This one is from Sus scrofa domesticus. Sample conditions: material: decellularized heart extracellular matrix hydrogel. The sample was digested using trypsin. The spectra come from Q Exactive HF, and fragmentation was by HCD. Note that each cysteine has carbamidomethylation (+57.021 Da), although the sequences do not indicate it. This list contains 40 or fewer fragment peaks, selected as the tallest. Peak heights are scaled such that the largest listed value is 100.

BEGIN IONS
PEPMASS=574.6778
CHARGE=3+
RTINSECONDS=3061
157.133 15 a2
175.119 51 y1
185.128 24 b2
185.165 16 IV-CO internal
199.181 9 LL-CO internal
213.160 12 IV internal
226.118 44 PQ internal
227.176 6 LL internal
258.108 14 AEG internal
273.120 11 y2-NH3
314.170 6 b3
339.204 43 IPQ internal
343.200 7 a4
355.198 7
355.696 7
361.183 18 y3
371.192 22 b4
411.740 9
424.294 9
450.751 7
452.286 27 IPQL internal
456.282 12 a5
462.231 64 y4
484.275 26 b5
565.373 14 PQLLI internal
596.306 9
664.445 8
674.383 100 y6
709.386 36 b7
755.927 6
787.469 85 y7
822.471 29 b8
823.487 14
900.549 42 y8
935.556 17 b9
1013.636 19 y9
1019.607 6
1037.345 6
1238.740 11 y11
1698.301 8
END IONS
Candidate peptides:
1. IAEGIPQLLIVLTADR	high
Calculated mass: 1721.0087 Da
Precursor error: +1.7 ppm
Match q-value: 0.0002
Neutral mass: 1721.012 Da